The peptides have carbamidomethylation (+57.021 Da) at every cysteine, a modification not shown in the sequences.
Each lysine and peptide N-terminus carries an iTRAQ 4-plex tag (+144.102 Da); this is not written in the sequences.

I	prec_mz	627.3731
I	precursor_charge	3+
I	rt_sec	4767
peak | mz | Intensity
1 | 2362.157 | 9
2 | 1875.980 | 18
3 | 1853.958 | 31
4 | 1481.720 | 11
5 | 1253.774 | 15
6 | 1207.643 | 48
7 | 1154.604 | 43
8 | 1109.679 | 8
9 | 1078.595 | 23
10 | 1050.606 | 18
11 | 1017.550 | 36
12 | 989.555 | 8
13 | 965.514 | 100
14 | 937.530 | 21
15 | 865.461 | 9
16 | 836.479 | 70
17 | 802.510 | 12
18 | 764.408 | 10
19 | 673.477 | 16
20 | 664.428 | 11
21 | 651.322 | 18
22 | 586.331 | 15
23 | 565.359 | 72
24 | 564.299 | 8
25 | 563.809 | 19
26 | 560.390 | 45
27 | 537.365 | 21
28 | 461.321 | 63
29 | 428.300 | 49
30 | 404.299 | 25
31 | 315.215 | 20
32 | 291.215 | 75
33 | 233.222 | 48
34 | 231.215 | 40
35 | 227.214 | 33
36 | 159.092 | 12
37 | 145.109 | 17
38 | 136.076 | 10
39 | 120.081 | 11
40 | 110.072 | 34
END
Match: GIIHVGDEIEIVGLK
Confidence in the match: secure
Not ruled out: none in contention
PTMs: only the fixed ones | Formula: C80[13C]6H146N20[15N]2O24 | Precursor error: -2.5 ppm | Explained intensity: 64% | Observed mass: 1879.097 Da | Order taken from the database: G1-I2, G6-D7
Peak labels: imm. H (110.072); cleaved tag (145.109); y1 (291.215); b2 (315.215); y2 (404.299); b3 (428.300); y3 (461.321); a4 (537.365); y4 (560.390); b4 (565.359); b5 (664.428); y5 (673.477); y6 (802.510); b7 (836.479); a8 (937.530); b8 (965.514); a9 (1050.606); b9 (1078.595); b10 (1207.643)

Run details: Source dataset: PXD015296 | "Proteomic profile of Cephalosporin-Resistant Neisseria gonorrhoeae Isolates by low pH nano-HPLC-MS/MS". The origin of the sample is Neisseria gonorrhoeae. Recorded for this sample: material: cells; medium: GC agar; time: 20 h growth; extract: whole-cell lysate, tryptic peptides; itraq channels: reference strain ATCC 49226 (114) and three cephalosporin-resistant clinical isolates (115, 116, 117). Proteins were cut into peptides with trypsin. Spectra from Q Exactive.